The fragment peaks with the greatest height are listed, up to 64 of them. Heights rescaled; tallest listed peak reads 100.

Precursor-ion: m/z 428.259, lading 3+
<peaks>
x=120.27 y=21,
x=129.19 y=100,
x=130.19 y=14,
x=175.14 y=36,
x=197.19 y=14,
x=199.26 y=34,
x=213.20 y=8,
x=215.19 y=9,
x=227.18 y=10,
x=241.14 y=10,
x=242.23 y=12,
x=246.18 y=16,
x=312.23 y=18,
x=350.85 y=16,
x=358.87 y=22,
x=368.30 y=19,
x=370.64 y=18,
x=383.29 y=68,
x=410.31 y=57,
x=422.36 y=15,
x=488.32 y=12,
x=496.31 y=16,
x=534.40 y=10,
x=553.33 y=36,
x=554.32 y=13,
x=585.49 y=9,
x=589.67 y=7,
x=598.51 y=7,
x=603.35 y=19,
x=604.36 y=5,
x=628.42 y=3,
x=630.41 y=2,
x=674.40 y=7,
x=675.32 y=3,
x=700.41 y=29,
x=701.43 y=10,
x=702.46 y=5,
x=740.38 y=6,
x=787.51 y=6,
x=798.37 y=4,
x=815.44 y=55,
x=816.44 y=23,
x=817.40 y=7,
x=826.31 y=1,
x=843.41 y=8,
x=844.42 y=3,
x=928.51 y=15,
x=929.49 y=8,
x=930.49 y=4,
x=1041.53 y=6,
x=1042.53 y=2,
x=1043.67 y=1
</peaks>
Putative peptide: IKLIDFGIAHR (prob. 99%)
PTMs: none
Formula: C60H99N17O14
Intensity explained: 51%
Backbone bonds with an ion: 10 of 10
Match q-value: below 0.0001
Protein match: Death-associated protein kinase 3 (Dapk3, O54784)
Residues whose order the peaks leave open: none
Assigned peaks:
y1 175.14
y2 312.23
y3 383.29
y4 496.31
y5 553.33
y6 700.41
y6^2+ 350.85
y7 815.44
y8 928.51
y9 1041.53
y10^2+ 585.49
b2 242.23
b7 787.51
b10^3+ 370.64
y7-NH3 798.37
precursor-H2O^3+ 422.36
immonium F 120.27
y5 isotope 554.32
y6 isotope 701.43
y7 isotope 816.44
y8 isotope 929.49
y9 isotope 1042.53

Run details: The sample was taken from Mus musculus. Experimental condition: strain: TX1072 female embryonic stem cell line or derived clone; material: embryonic stem cell nuclear extract; extract: anti-FLAG immunoprecipitation, on-bead digest. Digestion protease: trypsin. Fragmentation by HCD; spectra measured on Orbitrap Fusion. Fragments were measured at unit resolution, so match them within 0.5 m/z.